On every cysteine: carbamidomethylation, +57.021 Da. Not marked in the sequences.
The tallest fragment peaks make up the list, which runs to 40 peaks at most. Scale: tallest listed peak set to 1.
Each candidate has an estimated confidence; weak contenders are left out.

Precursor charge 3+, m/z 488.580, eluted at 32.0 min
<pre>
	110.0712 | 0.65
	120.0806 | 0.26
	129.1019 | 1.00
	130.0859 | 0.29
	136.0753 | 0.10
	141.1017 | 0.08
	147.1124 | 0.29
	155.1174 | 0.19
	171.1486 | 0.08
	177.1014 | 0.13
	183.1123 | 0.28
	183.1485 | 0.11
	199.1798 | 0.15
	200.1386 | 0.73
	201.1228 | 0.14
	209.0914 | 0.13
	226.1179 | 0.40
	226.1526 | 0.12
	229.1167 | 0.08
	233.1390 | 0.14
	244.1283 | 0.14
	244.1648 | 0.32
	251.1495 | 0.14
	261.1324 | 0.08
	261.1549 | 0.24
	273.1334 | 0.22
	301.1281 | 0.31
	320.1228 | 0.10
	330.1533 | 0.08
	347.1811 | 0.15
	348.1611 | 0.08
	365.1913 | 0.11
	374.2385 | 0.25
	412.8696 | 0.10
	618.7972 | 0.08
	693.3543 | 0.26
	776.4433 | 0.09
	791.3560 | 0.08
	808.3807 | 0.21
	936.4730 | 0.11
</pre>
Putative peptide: NLHYKDGFDLNK
Probability: 0.99
Mods: none
Formula: C66H98N18O20
Monoisotopic mass: 1462.7205 Da
Bonds covered: 8 of 11
Protein: Interleukin-13 receptor subunit alpha-2 (IL13RA2, Q14627)
Location: 88-99
Taxon: Homo sapiens
Labelled peaks: y1-H2O = 129.1019, a2 = 200.1386, H immonium = 110.0712, HY internal = 301.1281, y1-NH3 = 130.0859, y1 = 147.1124, F immonium = 120.0806, y6 = 693.3543, y3 = 374.2385, y2 = 261.1549, HY-CO internal = 273.1334, y7 = 808.3807, y6 2+ = 347.1811, LH internal = 251.1495, y2-NH3 = 244.1283, DL-CO internal = 201.1228, b3 = 365.1913, y8 = 936.4730, Y immonium = 136.0753, DGF internal = 320.1228, y10 3+ = 412.8696, DL internal = 229.1167, y10 2+ = 618.7972, b3-NH3 = 348.1611, y7-NH3 = 791.3560

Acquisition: Organism: Homo sapiens. Digestion enzyme: trypsin. Fragmented using HCD.